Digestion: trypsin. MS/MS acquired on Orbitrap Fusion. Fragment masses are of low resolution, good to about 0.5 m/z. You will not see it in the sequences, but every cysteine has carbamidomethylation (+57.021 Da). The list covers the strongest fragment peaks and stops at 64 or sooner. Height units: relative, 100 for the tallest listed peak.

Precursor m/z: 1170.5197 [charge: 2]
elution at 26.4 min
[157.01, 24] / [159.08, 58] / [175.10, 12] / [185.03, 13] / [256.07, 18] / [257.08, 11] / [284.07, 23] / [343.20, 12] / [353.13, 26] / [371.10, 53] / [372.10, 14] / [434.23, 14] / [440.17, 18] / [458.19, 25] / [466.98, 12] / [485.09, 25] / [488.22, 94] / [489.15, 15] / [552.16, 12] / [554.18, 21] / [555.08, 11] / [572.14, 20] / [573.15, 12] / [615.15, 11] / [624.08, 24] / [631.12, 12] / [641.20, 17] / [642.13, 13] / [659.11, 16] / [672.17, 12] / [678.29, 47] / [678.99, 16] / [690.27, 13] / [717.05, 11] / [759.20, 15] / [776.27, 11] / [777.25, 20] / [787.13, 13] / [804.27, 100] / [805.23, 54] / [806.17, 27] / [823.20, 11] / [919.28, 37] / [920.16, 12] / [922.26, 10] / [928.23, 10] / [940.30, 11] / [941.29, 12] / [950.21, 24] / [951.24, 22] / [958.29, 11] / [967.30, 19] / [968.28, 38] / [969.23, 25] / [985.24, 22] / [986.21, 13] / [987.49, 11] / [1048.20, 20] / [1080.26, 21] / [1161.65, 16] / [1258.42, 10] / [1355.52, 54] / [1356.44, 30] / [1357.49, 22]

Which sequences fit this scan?
* SPWSNSYYPPLEDGQMPSER (99%)

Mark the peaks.
a2 or y1-H2O	157.01
immonium W	159.08
y1	175.10
b2	185.03
a3	343.20
b3-H2O	353.13
b3	371.10
b3 isotope	372.10
b4-H2O	440.17
b4	458.19
y4	488.22
y4 isotope	489.15
b5-H2O	554.18
b5	572.14
a6	631.12
b6-H2O	641.20
b6	659.11
y12^2+	678.29
y7	804.27
y7 isotope	805.23
y8	919.28
y8 isotope	920.16
b8-H2O	967.30
b8-NH3	968.28
b8-NH3 isotope	969.23
b8	985.24
b8 isotope	986.21
y9	1048.20
precursor-H2O^2+	1161.65
y11	1258.42
y12	1355.52
y12 isotope	1356.44

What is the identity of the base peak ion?
The ion observed at m/z 804.27 is y7. It represents the last 7 residues (GQMPSER), charge 1+.